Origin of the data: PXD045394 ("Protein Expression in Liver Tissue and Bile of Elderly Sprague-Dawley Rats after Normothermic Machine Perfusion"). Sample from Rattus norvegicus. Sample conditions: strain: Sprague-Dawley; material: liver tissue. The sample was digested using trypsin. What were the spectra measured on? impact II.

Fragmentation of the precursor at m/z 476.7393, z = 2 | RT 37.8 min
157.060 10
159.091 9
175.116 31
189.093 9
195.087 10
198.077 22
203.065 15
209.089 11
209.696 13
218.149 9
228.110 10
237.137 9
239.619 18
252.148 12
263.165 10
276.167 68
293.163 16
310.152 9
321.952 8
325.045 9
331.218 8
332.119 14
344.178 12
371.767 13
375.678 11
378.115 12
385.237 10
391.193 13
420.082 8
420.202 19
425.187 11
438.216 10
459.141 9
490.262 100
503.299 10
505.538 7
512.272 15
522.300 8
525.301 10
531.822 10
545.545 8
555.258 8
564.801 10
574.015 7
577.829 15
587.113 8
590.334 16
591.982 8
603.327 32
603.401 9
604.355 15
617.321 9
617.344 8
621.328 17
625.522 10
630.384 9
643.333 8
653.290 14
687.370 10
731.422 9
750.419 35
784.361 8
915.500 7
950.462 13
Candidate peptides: {"SDFIVDTR": "98%"}
PTMs: none
Formula: C41H65N11O15
Precursor mass error: -2.2 ppm
Explained intensity: 30%
Bonds covered: 5 of 7
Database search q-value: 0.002
Protein: Filamin B (Flnb, A0A0G2JXT8)
Termini: one end was not made by the enzyme
Order not shown by the fragments: S1-D2, F3-I4
What each peak is: 175.116 y1+; 276.167 y2+; 391.193 y3+; 490.262 y4+; 750.419 y6+; 203.065 b2+; 332.119 b3-H2O+